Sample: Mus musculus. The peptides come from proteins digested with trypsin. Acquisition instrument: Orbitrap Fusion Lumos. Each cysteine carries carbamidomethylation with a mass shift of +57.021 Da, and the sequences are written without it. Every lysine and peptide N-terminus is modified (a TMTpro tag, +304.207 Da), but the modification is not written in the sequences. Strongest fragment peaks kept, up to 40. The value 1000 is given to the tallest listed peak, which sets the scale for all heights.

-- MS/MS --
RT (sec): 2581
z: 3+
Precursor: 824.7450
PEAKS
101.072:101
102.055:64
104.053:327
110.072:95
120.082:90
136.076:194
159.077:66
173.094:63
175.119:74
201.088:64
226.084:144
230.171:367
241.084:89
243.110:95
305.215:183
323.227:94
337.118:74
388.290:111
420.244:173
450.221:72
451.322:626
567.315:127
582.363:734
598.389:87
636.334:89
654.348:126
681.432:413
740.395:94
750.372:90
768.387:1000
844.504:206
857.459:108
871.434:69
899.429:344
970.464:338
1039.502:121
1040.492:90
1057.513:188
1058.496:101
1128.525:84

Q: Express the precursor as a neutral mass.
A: 2471.213 Da, found by subtracting 1.00728 from the m/z and multiplying the difference by 3.

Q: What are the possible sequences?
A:
1. DFSNMASAEENQYVMK (prob. 99%)

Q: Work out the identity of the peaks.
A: immonium Q (101.07), immonium E (102.06), immonium M (104.05), immonium F (120.08), immonium Y (136.08), internal AS (159.08), internal AE-CO (173.09), internal AE (201.09), internal NQ (243.11), whole tag (305.22), b1 (420.24), y1 (451.32), b2 (567.32), y2 (582.36), b3-H2O (636.33), b3 (654.35), y3 (681.43), a4 (740.40), b4-H2O (750.37), b4 (768.39), y4 (844.50), a5 (871.43), b5 (899.43), b6 (970.46), b7-H2O (1039.50), b7 (1057.51), b8 (1128.53)

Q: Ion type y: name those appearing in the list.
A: y1, y2, y3 and y4.

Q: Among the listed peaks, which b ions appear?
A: b1, b2, b3, b4, b5, b6, b7 and b8.

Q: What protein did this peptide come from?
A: Neuroserpin (Serpini1, O35684), residues 92 to 107.

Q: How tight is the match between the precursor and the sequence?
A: The calculated m/z comes out at 824.7392, for an error of +7.0 ppm.